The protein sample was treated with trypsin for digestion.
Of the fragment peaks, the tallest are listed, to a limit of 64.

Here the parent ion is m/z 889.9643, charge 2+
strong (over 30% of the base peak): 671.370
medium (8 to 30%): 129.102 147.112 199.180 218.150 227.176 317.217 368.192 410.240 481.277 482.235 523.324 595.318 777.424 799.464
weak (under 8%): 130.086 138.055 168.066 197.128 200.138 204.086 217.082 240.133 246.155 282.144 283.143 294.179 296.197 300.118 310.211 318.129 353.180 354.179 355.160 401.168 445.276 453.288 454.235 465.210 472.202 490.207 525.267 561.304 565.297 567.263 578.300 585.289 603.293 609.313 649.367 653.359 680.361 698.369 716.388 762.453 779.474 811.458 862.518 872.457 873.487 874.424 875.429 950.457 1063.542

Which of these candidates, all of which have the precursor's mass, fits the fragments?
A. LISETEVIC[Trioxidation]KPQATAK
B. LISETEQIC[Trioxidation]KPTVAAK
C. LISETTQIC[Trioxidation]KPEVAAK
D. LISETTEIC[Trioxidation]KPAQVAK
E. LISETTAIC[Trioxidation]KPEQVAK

Option E. Compare the matched b and y ions: 3 for A, 3 for B, 3 for C, 5 for D and 9 for E.

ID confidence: fairly confident, 90%
Annotated peaks: y1 +K 147.112 | y2 +A 218.150 | y3 +V 317.217 | y4 +Q 445.276 | y6 +PE 671.370 | y7 +K 799.464 | y8 +C[Trioxidation] 950.457 | y9 +I 1063.542 | b2 +LI 227.176 | y1-H2O 129.102 | y1-NH3 130.086 | y2-H2O 200.138 | y6-H2O 653.359 | y11-H2O^2 609.313 | b3-H2O 296.197 | b7-H2O 698.369 | b8-H2O 811.458 | a2 199.180 | SE internal 217.082 | SET-H2O internal 300.118 | SET internal 318.129 | PEQ internal 355.160 | PEQVA internal 525.267